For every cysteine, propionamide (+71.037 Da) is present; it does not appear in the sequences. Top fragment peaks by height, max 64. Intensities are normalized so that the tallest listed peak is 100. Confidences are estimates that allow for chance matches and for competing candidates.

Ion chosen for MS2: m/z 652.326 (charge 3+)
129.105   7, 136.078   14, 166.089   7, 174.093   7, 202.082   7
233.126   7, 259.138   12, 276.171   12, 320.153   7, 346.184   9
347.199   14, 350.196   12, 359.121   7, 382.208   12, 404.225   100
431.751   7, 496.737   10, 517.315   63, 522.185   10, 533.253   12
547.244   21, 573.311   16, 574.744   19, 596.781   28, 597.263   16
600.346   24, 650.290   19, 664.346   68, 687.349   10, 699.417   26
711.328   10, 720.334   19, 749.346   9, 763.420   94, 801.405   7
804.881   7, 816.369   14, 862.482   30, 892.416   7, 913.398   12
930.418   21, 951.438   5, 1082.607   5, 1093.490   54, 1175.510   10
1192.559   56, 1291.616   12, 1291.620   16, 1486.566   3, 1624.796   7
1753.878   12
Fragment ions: 276.17 -> y2, 347.20 -> y3, 404.23 -> y4, 517.32 -> y5, 664.35 -> y6, 763.42 -> y7, 382.21 -> y7 2+, 862.48 -> y8, 431.75 -> y8 2+, 1753.88 -> y16, 202.08 -> b2, 816.37 -> b7, 930.42 -> b9, 1093.49 -> b10, 547.24 -> b10 2+, 1192.56 -> b11, 596.78 -> b11 2+, 1291.62 -> b12, 804.88 -> b15 2+, 259.14 -> y2-NH3, 600.35 -> y6-CH4SO, 699.42 -> y7-CH4SO, 913.40 -> b9-NH3, 1175.51 -> b11-NH3, 711.33 -> b13-NH3 2+, 359.12 -> internal DEGG, 136.08 -> imm(Y)
Candidates, best first:
- NSELKDEGGYVVM(ox)IGATR (almost certain)
PTMs: oxidation on M13
Elemental formula: C82H135N23O30S
Calculated mass: 1953.9466 Da
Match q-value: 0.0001
Protein match: Titin (A0A8C4IIQ9)
Species: Dicentrarchus labrax
Measured neutral mass: 1953.956 Da
Order not shown by the fragments: N1-S2, E3-E7, T17-R18

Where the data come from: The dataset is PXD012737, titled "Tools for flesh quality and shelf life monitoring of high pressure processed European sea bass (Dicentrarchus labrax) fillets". Organism: Dicentrarchus labrax. The study tests how high pressure processing (600 MPa, 25 °C, 5 min) affects the quality and shelf life of European sea bass fillets stored at 2 °C, compared with unprocessed control fillets. Label-free SWATH-MS proteomics was run on pooled myofibrillar and sarcoplasmic protein extracts from control and processed fillets after short-term and long-term storage. Sample conditions: run type: pooled QC. Protein digestion was performed with trypsin. Mass spectrometer used: TripleTOF 5600.